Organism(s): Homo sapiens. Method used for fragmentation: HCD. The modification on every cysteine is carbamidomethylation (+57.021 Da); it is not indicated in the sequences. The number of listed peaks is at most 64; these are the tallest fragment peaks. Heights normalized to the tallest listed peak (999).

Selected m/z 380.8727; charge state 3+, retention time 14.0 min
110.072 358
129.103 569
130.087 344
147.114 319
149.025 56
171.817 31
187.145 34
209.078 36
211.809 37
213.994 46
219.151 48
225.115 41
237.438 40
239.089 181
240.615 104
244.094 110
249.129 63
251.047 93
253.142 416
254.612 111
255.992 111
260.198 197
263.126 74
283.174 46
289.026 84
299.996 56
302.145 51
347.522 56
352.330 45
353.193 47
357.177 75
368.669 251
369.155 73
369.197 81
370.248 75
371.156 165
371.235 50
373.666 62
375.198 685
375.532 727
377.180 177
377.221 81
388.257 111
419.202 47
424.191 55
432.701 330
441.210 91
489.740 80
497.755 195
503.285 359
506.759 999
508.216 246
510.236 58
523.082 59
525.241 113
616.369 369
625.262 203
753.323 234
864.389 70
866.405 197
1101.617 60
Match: KGSDHLDQLK
Confidence in the match: 0.99
Modifications: none; Formula: C48H81N15O17; Calculated mass: 1139.5935 Da; Explained intensity: 71%; Protein match: Mitogen-activated protein kinase 12 (MAPK12, P53778); Species: Homo sapiens
Peak labels: y(9)²⁺ = 506.759 | precursor-NH3³⁺ 13C = 375.532 | precursor-NH3³⁺ = 375.198 | y(1)-H2O = 129.103 | y(5) = 616.369 | y(4) = 503.285 | immonium H = 110.072 | y(1)-NH3 = 130.087 | b(8)-NH3²⁺ = 432.701 | y(1) = 147.114 | b(7)-NH3²⁺ = 368.669 | b(5)-NH3 = 508.216 | y(2) = 260.198 | b(9)²⁺ = 497.755 | b(7)²⁺ = 377.180 | b(4)-NH3 = 371.156 | b(5) = 525.241 | y(3) = 388.257 | b(5)-NH3²⁺ = 254.612 | internal-DQ = 244.094 | b(8)²⁺ = 441.210 | y(6)²⁺ = 377.221 | y(3)-H2O = 370.248 | internal-LDQ = 357.177 | b(5)²⁺ = 263.126 | b(8)-NH3 = 864.389 | y(3)-NH3 = 371.235